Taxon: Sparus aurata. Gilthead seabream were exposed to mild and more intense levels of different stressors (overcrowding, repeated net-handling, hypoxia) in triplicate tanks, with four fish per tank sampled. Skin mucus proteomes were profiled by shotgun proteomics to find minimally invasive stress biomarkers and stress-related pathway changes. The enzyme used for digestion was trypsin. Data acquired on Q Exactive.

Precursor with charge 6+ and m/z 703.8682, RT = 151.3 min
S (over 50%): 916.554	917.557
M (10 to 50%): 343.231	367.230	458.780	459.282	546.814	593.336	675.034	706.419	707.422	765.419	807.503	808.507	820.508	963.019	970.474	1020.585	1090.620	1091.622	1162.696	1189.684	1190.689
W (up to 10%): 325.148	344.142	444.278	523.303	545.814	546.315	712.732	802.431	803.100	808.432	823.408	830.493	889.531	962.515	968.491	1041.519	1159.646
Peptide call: IDDMLNVSGHLLSTAEVESALVEHEVVAEAAVVGRPHPVK
How sure: possible, 60%
Also possible: none
What each peak is:
m/z 343.231: y3 +PVK
m/z 889.531: y8
m/z 962.515: y18++
m/z 675.034: y19+++ +V
m/z 712.732: y20+++ +L
m/z 765.419: y22+++ +SA
m/z 808.432: y23+++ +E
m/z 344.142: b3 +IDD
m/z 963.019: y18++ M+1